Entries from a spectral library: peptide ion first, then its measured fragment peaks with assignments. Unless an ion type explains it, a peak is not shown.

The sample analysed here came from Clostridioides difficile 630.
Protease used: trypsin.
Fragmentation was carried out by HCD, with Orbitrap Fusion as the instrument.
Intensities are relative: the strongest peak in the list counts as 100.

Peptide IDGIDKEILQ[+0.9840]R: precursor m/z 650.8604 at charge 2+
171.112 6 internal-GI
175.119 37 y(1)
201.123 18 a(2)
229.118 27 b(2)
244.128 11 internal-DK
258.144 8 a(3)
286.139 54 b(3)
304.161 9 y(2)
353.220 16 internal-KEI-H2O
371.228 14 internal-KEI
400.221 5 y(3)-NH3
401.165 9 internal-DGID
417.246 19 y(3)
451.749 14 y(7)++
530.331 36 y(4)
536.804 60 y(9)++
585.314 9 y(10)-H2O++
585.806 8 y(10)-NH3++
594.318 50 y(10)++
641.357 7 y(5)-H2O
641.853 8 p-H2O++
642.356 10 p-H2O++ 13C
659.374 62 y(5)
771.384 8 b(7)
787.469 56 y(6)
885.470 7 y(7)-NH3
902.495 100 y(7)
1015.575 6 y(8)
1072.598 31 y(9)
1187.624 25 y(10)
Est. probability: 99%